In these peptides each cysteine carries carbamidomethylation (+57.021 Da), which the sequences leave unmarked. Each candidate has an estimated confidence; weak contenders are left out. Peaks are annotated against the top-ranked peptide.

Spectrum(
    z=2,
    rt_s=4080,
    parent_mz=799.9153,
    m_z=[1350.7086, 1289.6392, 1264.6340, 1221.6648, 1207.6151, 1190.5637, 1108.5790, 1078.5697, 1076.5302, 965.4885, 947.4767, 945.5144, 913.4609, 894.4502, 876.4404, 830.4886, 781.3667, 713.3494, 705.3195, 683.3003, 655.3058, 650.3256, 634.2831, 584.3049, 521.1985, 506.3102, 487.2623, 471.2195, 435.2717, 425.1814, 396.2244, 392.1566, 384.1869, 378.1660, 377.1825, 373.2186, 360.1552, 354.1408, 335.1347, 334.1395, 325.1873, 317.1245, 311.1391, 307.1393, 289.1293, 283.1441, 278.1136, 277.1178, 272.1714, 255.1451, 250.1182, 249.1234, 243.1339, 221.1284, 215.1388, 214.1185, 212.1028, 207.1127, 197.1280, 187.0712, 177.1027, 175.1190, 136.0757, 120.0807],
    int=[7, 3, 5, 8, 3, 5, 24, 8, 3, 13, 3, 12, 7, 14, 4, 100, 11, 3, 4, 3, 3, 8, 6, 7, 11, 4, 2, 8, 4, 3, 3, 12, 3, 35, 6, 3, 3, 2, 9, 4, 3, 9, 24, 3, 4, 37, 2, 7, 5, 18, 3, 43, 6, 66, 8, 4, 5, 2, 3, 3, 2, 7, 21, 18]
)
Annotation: 175.12 [y1], 435.27 [y3], 506.31 [y4], 830.49 [y7], 945.51 [y8], 1108.58 [y9], 1221.66 [y10], 1350.71 [y11], 249.12 [b2], 378.17 [b3], 360.16 [b3-H2O], 221.13 [a2], 212.10 [internal PN], 215.14 [internal EI-CO], 243.13 [internal EI], 277.12 [internal FE], 325.19 [internal PNL], 396.22 [internal PNLA], 120.08 [immonium F], 136.08 [immonium Y]
Peptide: TFEIYDPNLAFLR
Estimated probability: 99%
Molecular formula: C76H111N17O21
Intensity explained: 56%
Protein's organism: Homo sapiens
Precursor neutral mass: 1597.816 Da
Stretches of unproven order: T1-F2, P7-L9, F11-L12

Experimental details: Source species: Homo sapiens. Conditions of this sample: clinical group: histologically normal; time: adult; material: monocytes; extract: basic reversed-phase peptide fractionation; method: basic reversed-phase fractionation, LTQ Orbitrap Elite; fraction: 19. Ions fragmented via HCD.